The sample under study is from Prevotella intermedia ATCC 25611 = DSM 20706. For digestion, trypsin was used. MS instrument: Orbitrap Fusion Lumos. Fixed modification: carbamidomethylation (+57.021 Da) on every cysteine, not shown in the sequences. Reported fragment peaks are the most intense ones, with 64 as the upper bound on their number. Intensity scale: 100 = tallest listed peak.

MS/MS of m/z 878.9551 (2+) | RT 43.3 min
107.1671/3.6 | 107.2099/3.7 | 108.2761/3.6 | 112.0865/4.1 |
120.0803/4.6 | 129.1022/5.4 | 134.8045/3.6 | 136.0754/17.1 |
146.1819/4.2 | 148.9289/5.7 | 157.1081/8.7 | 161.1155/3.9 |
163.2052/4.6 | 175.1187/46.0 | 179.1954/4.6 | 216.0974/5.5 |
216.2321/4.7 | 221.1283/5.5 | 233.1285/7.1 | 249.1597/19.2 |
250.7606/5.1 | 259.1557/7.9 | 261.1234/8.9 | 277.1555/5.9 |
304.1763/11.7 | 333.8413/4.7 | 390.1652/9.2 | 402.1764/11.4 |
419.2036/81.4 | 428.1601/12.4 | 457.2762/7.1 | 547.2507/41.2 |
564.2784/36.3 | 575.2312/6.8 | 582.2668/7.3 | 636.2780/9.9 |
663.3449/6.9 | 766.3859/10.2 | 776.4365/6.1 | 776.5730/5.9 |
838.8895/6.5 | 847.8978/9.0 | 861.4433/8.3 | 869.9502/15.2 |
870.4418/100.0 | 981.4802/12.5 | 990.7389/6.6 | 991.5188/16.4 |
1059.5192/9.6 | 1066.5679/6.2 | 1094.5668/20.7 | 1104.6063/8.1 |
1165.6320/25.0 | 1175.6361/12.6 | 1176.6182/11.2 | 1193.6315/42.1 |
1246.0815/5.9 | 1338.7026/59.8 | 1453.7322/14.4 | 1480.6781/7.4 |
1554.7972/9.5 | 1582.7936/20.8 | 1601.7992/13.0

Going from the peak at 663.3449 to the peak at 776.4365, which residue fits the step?
The residue matching the gap of 113.0916 is leucine or isoleucine (L/I), residue mass 113.0841.

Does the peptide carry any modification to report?
No, none.

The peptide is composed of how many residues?
The peptide is 14 residues long.

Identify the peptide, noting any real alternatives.
RFDYALSQLVPYER
Match probability: 99%
Runners-up: none close

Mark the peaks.
- R-NH3 immonium, 112.0865
- F immonium, 120.0803
- Y immonium, 136.0754
- y_1-H2O, 157.1081
- y_1, 175.1187
- SQ internal, 216.0974
- PY-CO internal, 233.1285
- PY internal, 261.1234
- b_2, 304.1763
- PYE internal, 390.1652
- b_3-NH3, 402.1764
- b_3, 419.2036
- y_4-NH3, 547.2507
- y_4, 564.2784
- b_4, 582.2668
- b_5-NH3, 636.2780
- y_5, 663.3449
- b_6, 766.3859
- y_6, 776.4365
- p-H2O++, 869.9502
- p-NH3++, 870.4418
- b_8, 981.4802
- y_8, 991.5188
- a_9, 1066.5679
- b_9, 1094.5668
- y_9, 1104.6063
- a_10, 1165.6320
- y_10, 1175.6361
- b_10-NH3, 1176.6182
- b_10, 1193.6315
- y_11, 1338.7026
- b_12, 1453.7322
- a_13, 1554.7972
- b_13, 1582.7936

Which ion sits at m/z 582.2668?
mz=582.2668; ion=b_4; description=the first 4 residues (RFDY), charge 1+

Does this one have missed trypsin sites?
Missed after R1; count 1.

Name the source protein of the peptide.
Clostripain-related protein (PI172_0244, A0AAD1F6E7), residues 365 to 378 (other genes whose proteins hold it: 3).